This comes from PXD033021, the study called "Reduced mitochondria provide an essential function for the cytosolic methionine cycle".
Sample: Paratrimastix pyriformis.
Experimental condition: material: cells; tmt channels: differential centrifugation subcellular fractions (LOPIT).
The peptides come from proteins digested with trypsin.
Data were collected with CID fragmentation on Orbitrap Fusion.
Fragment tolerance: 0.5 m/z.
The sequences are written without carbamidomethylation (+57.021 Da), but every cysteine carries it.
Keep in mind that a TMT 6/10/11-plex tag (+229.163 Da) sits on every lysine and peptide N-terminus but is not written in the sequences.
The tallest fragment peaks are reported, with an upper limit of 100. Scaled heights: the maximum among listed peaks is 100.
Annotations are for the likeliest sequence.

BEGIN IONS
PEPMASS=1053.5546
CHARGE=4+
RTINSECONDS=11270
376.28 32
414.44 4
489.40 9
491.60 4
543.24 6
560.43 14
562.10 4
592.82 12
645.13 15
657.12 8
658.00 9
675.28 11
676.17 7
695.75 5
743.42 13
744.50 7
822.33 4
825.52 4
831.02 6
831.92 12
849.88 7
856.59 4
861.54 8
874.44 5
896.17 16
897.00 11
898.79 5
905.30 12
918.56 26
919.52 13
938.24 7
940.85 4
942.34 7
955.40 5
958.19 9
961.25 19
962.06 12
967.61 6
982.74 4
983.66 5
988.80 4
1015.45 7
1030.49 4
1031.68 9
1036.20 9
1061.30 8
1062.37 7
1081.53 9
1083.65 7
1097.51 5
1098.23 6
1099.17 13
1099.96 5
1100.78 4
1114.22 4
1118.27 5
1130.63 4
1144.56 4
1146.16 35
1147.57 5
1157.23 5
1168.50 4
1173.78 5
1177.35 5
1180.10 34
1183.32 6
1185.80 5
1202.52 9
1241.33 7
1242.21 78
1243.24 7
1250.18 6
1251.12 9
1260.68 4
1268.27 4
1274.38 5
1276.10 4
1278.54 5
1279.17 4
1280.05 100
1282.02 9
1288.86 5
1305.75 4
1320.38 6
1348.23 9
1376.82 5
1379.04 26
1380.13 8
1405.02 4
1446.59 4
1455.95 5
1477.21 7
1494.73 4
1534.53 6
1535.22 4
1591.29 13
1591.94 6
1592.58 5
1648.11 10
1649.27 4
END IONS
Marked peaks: 376.28: y(1) | 489.40: y(2) | 560.43: y(3) | 675.28: y(4) | 861.54: y(6) | 918.56: y(7) | 1031.68: y(8) | 1455.95: y(12) | 1202.52: y(21)²⁺ | 414.44: b(2) | 543.24: b(3) | 743.42: b(5) | 592.82: b(10)²⁺ | 1081.53: b(19)²⁺ | 1379.04: b(24)²⁺ | 1591.29: b(28)²⁺ | 1180.10: y(32)-H2O³⁺ | 744.50: b(5) iso1 | 919.52: y(7) iso1
Peptide: LAEISPAAMAEFNSFLPAAWSHANPVDILGDADAIK
ID confidence: very high
Mods: only the fixed ones
Matched intensity: 27%
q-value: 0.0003
Species: Paratrimastix pyriformis